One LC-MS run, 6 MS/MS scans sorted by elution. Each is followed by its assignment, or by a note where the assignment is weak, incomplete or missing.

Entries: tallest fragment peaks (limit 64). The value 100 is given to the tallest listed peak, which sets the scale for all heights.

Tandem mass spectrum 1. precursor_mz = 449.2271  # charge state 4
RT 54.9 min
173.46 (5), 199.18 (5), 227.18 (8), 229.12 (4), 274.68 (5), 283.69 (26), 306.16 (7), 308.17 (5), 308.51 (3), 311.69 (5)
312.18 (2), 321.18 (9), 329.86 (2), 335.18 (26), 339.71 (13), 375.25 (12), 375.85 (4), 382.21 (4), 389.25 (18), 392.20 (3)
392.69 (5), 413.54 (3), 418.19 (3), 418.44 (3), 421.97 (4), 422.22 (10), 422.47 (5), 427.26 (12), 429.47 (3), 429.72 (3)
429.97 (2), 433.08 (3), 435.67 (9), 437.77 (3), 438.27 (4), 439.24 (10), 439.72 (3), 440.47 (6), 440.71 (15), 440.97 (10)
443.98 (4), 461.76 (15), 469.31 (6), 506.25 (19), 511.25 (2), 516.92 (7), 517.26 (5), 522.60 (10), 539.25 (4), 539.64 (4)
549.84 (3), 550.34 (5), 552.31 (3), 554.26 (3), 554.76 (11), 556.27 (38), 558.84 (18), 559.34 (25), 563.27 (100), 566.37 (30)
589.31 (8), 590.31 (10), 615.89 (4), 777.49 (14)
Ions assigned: [(229.12, "b2"), (375.85, "y9^3+"), (392.20, "y13^4+"), (392.69, "y6^2+"), (413.54, "y10^3+"), (440.71, "y7-17^2+"), (506.25, "y8^2+"), (522.60, "y13^3+"), (539.25, "b5-17"), (554.26, "y9-18^2+"), (554.76, "y9-17^2+"), (556.27, "b5"), (563.27, "y9^2+")]
Call: VEVNNLNNLN(+0.98)NHDRK (prob. 15%) or VEVNNLNNLNN(+0.98)HDRK (prob. 10%)
The doubt is over which residue is modified.

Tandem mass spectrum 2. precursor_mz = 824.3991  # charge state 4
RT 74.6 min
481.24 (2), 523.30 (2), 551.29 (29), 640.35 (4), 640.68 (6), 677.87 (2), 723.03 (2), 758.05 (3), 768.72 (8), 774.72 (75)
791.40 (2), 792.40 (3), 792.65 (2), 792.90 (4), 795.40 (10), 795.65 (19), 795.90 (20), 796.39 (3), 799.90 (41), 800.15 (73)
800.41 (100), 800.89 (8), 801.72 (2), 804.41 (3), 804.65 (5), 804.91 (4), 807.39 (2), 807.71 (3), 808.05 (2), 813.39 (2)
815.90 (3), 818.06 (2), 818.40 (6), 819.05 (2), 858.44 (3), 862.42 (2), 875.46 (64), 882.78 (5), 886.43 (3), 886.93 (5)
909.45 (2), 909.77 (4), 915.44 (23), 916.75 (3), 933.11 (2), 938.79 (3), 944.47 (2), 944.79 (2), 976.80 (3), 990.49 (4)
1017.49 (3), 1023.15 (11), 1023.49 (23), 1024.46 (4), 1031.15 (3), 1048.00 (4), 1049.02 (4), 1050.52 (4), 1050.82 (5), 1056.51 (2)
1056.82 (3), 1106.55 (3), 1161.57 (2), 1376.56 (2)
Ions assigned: none
Call: unidentified

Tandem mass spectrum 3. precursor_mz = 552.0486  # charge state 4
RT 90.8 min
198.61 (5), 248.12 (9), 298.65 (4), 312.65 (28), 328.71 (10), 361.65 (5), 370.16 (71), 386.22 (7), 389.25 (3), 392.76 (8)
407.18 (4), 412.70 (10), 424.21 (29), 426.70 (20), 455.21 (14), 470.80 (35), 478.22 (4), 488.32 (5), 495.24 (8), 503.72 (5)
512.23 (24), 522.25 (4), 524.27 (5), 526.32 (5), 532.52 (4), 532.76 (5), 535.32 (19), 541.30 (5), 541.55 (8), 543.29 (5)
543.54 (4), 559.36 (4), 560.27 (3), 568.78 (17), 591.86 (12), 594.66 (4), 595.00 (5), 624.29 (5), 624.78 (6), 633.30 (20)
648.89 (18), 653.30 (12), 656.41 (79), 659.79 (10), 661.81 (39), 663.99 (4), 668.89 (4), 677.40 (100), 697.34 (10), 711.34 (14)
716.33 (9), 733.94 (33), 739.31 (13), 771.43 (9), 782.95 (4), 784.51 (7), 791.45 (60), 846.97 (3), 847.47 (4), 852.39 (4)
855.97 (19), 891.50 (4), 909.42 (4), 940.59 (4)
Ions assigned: [(248.12, "b4^2+"), (312.65, "b5^2+"), (328.71, "y6^2+"), (361.65, "b6-17^2+"), (370.16, "b6^2+"), (389.25, "y3"), (392.76, "y7^2+"), (407.18, "b3-17"), (424.21, "b3"), (426.70, "b7^2+"), (455.21, "b8^2+"), (470.80, "y9^2+"), (478.22, "b4-17"), (488.32, "y4"), (495.24, "b4"), (503.72, "b9-17^2+"), (512.23, "b9^2+"), (526.32, "y10-18^2+"), (535.32, "y10^2+"), (559.36, "y5"), (560.27, "b10-17^2+"), (568.78, "b10^2+"), (591.86, "y11^2+"), (594.66, "y17^3+"), (595.00, "y17^3+ isotope"), (624.29, "b5"), (624.78, "b11-17^2+"), (633.30, "b11^2+"), (648.89, "y12^2+"), (653.30, "b12-17^2+"), (656.41, "y6"), (661.81, "b12^2+"), (668.89, "y13-17^2+"), (677.40, "y13^2+"), (711.34, "b13^2+"), (733.94, "y14^2+"), (739.31, "b6"), (784.51, "y7"), (791.45, "y15^2+"), (846.97, "y16-18^2+"), (847.47, "y16-17^2+"), (852.39, "b7"), (855.97, "y16^2+"), (891.50, "y17^2+"), (909.42, "b8"), (940.59, "y9")]
Call: (+43.01)-RSHAEDLGNLEGVKPAVLTR (prob. 65%)

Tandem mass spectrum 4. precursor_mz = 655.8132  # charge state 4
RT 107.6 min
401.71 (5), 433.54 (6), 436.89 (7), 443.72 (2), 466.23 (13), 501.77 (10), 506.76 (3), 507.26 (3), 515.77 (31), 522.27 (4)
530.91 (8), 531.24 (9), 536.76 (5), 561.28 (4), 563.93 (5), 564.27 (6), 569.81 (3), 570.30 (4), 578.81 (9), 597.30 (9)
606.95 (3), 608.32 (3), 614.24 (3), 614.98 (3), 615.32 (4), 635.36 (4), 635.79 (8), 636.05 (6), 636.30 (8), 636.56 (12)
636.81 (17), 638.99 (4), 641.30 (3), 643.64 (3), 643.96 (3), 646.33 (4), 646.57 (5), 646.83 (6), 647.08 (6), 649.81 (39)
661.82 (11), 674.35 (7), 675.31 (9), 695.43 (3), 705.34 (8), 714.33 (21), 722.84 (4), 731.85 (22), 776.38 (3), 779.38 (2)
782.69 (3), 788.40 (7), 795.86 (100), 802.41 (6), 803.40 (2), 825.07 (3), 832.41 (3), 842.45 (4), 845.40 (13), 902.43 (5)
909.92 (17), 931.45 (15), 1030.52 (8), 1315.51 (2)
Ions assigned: [(401.71, "b7^2+"), (433.54, "y11^3+"), (443.72, "y8^2+"), (466.23, "b8^2+"), (506.76, "b9-18^2+"), (515.77, "b9^2+"), (530.91, "y13^3+"), (531.24, "y13^3+ isotope"), (536.76, "y9^2+"), (563.93, "y14^3+"), (564.27, "y14^3+ isotope"), (597.30, "b10^2+"), (606.95, "y15^3+"), (641.30, "y11-17^2+"), (649.81, "y11^2+"), (661.82, "b11^2+"), (674.35, "b6"), (714.33, "y12^2+"), (795.86, "y13^2+"), (802.41, "b7"), (845.40, "y14^2+"), (909.92, "y15^2+"), (931.45, "b8"), (1030.52, "b9")]
Call: KLSECLQEVYEPEWPGRDEANK (prob. 90%)
Formula: C114H174N30O39S
Share of listed intensity explained: 61%
Backbone bonds with an ion: 8 of 21

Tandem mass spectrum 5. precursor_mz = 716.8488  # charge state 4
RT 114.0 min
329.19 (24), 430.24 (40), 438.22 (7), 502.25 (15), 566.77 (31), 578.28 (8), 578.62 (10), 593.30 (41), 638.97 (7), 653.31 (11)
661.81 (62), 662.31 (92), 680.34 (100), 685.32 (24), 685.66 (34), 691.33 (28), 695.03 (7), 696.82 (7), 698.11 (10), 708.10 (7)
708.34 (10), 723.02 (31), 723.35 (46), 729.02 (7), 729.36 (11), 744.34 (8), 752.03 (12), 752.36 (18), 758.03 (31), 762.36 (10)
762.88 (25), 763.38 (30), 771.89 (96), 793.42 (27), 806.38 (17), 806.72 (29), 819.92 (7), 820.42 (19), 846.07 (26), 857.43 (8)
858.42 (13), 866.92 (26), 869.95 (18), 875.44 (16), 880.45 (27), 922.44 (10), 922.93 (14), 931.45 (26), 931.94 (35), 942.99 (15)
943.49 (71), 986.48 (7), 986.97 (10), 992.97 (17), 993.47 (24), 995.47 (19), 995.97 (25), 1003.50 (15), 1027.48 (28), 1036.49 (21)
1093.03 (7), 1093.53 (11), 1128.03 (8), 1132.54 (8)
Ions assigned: [(329.19, "y3"), (430.24, "y4"), (438.22, "b8^2+"), (502.25, "b9^2+"), (566.77, "b10^2+"), (578.28, "y15^3+"), (578.62, "y15^3+ isotope"), (593.30, "y5"), (661.81, "b11^2+"), (662.31, "b17^3+"), (680.34, "y6"), (691.33, "b18^3+"), (729.02, "b19^3+"), (729.36, "b19^3+ isotope"), (744.34, "b7-18"), (758.03, "b20^3+"), (762.36, "b7"), (762.88, "y14-18^2+"), (763.38, "y14-18^2+ isotope"), (771.89, "y14^2+"), (793.42, "y7"), (846.07, "b22^3+"), (857.43, "b8-18"), (866.92, "y15^2+"), (875.44, "b8"), (880.45, "y8"), (922.44, "y16-18^2+"), (922.93, "y16-17^2+"), (931.45, "y16^2+"), (931.94, "y16^2+ isotope"), (986.48, "b9-17"), (986.97, "y17-17^2+"), (992.97, "b17^2+"), (993.47, "b17^2+ isotope"), (995.47, "y17^2+"), (995.97, "y17^2+ isotope"), (1003.50, "b9"), (1027.48, "b18-18^2+"), (1036.49, "b18^2+"), (1093.03, "b19^2+"), (1093.53, "y19-18^2+"), (1128.03, "b20-17^2+"), (1132.54, "b10")]
Call: AAHFFSTLQEW(+3.99)PQTHQASISYTGPR (prob. 90%)
Formula: C129H186N36O39
Share of listed intensity explained: 73%
Backbone bonds with an ion: 11 of 24

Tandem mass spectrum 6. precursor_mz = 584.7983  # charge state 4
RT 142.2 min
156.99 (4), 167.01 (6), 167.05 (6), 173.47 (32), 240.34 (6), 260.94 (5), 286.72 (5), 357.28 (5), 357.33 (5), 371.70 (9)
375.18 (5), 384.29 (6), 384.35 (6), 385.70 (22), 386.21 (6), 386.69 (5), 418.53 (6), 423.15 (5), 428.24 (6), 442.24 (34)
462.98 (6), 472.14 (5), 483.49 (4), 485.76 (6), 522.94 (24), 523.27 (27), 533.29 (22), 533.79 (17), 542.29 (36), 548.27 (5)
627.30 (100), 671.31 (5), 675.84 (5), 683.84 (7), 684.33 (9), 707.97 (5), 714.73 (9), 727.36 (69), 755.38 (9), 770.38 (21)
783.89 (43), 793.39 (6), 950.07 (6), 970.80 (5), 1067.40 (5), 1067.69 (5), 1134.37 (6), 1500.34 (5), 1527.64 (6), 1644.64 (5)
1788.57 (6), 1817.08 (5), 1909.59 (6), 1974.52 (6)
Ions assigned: [(385.70, "b7^2+"), (418.53, "y10^3+"), (442.24, "b8^2+"), (485.76, "b9^2+"), (522.94, "y13^3+"), (523.27, "y13^3+ isotope"), (533.29, "b10-18^2+"), (533.79, "b10-17^2+"), (542.29, "b10^2+"), (627.30, "y10^2+"), (671.31, "b6"), (683.84, "y11^2+"), (727.36, "y12^2+"), (770.38, "b7"), (783.89, "y13^2+")]
Call: KPVADC(+57.02)VISIPS(+27.99)FFTDAERR (prob. 25%) or KPVADC(+57.02)VISIPSFFT(+27.99)DAERR (prob. 15%)
The doubt is over which residue is modified.

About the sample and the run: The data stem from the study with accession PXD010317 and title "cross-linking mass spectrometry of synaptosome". Sample origin: Mus musculus. Sample conditions: run type: fraction series; strain: C57BL/6; material: hippocampus; extract: synaptosome fraction; treatment: DSSO cross-linking; fraction: SCX fraction 18. The digestion used trypsin. For these measurements the instrument was LTQ Orbitrap Elite and fragmentation was done by CID.